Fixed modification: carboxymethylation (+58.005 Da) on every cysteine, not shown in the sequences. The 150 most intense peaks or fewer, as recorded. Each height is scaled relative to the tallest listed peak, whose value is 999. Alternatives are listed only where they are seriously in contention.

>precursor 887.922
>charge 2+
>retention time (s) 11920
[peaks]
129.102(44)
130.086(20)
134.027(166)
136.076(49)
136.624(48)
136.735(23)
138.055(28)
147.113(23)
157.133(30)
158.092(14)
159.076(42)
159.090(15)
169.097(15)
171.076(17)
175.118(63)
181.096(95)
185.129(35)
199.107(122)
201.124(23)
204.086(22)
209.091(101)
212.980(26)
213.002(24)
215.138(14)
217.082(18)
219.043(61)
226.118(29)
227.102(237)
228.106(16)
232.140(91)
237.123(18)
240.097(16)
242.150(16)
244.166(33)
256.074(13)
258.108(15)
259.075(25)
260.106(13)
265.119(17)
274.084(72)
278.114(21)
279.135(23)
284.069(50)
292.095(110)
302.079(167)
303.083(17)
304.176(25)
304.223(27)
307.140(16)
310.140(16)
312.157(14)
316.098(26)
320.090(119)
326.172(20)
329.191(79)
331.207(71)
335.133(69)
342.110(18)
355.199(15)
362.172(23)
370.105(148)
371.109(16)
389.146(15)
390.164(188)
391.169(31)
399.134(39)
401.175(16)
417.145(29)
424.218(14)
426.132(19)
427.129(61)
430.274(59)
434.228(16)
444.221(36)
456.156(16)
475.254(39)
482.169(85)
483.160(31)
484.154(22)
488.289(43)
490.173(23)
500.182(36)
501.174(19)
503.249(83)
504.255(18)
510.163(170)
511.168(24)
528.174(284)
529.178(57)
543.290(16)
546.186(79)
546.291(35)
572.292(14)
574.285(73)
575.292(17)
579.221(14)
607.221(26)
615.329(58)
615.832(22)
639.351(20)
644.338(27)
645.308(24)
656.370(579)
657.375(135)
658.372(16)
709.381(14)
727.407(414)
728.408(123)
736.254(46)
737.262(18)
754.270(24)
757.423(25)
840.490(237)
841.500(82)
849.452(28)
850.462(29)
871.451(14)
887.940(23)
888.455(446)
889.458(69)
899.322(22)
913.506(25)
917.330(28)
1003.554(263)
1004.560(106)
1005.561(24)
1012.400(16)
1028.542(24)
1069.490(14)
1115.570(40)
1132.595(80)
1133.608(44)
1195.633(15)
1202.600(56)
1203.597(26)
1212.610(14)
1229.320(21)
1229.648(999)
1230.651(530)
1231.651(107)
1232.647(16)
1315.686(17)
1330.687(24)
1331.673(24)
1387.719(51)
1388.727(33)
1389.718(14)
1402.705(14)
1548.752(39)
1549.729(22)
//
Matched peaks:
| m/z | ion |
|---|---|
| 136.076 | immonium Y |
| 157.133 | internal LA-CO |
| 158.092 | y1-NH3 |
| 159.076 | internal GT |
| 169.097 | internal AP |
| 175.118 | y1 |
| 185.129 | internal LA |
| 199.107 | a2 |
| 209.091 | b2-H2O |
| 219.043 | internal CG |
| 227.102 | b2 |
| 228.106 | b2 iso1 |
| 232.140 | y2 |
| 259.075 | internal PC |
| 302.079 | internal CGT-H2O |
| 303.083 | internal CGT-H2O iso1 |
| 316.098 | internal PCG |
| 320.090 | internal CGT |
| 326.172 | internal PEV |
| 331.207 | y3 |
| 370.105 | b3-H2O |
| 371.109 | b3-H2O iso1 |
| 390.164 | internal PEY |
| 391.169 | internal PEY iso1 |
| 417.145 | internal PCGT |
| 427.129 | b4-H2O |
| 430.274 | y4 |
| 503.249 | internal PEYL |
| 504.255 | internal PEYL iso1 |
| 528.174 | b5-H2O |
| 529.178 | b5-H2O iso1 |
| 546.186 | b5 |
| 574.285 | internal PEYLA |
| 575.292 | internal PEYLA iso1 |
| 615.329 | y11++ |
| 615.832 | y11++ iso1 |
| 656.370 | y6 |
| 657.375 | y6 iso1 |
| 658.372 | y6 iso2 |
| 727.407 | y7 |
| 728.408 | y7 iso1 |
| 754.270 | b7-H2O |
| 840.490 | y8 |
| 841.500 | y8 iso1 |
| 917.330 | b8-H2O |
| 1003.554 | y9 |
| 1004.560 | y9 iso1 |
| 1005.561 | y9 iso2 |
| 1115.570 | y10-NH3 |
| 1132.595 | y10 |
| 1133.608 | y10 iso1 |
| 1229.648 | y11 |
| 1230.651 | y11 iso1 |
| 1231.651 | y11 iso2 |
| 1232.647 | y11 iso3 |
| 1330.687 | y12 |
| 1387.719 | y13 |
| 1388.727 | y13 iso1 |
| 1389.718 | y13 iso2 |
Putative peptide: EPCGTPEYLAPEVVGR - 0.99
Formula: C77H119N19O27S
Theoretical neutral mass: 1773.8244 Da
Bonds covered: 13 of 15
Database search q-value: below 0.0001
Neutral mass: 1773.829 Da
Order not shown by the fragments: E1-P2, P11-E12

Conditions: Species listed for the study: Callithrix jacchus and Mus musculus. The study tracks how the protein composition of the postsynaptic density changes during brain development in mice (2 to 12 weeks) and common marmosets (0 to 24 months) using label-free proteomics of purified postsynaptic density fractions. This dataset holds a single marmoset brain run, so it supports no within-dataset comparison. Enzyme used for proteolysis: trypsin. The measurements used Q Exactive HF-X as the mass spectrometer and HCD for fragmentation.